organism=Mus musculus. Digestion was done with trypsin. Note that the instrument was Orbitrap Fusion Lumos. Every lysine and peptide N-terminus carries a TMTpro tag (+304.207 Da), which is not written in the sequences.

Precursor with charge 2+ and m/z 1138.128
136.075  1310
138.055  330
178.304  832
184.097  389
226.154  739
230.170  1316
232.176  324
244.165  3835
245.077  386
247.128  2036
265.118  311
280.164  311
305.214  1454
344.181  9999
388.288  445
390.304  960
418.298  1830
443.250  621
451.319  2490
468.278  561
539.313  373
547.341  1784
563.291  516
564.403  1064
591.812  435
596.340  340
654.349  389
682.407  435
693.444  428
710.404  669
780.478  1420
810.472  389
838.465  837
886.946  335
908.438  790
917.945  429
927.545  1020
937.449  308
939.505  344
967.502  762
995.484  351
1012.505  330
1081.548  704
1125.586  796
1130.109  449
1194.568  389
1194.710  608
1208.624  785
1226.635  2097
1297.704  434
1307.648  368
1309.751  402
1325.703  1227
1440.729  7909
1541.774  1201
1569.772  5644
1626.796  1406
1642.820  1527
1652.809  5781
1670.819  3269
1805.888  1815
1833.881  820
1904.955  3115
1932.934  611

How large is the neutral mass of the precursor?
Subtract 1.00728 from the m/z and multiply the result by 2: 2274.241 Da.

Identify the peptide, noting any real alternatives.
{"LEYQENGPLFSELK": 0.99}

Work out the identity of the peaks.
imm. Y 136.075, cleaved tag 305.214, a1 390.304, b1 418.298, y1 451.319, b2 547.341, y2 564.403, a3 682.407, y3 693.444, b3 710.404, y4 780.478, a4 810.472, b4 838.465, y5 927.545, a5 939.505, b5 967.502, b6 1081.548, y8 1194.710

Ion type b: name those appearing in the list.
b1, b2, b3, b4, b5 and b6.

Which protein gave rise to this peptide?
Serine/threonine-protein kinase VRK2 (Vrk2, Q8BN21), residues 62 to 75.

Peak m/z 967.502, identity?
Identity of m/z 967.502: b5 - the first 5 residues (LEYQE), charge 1+.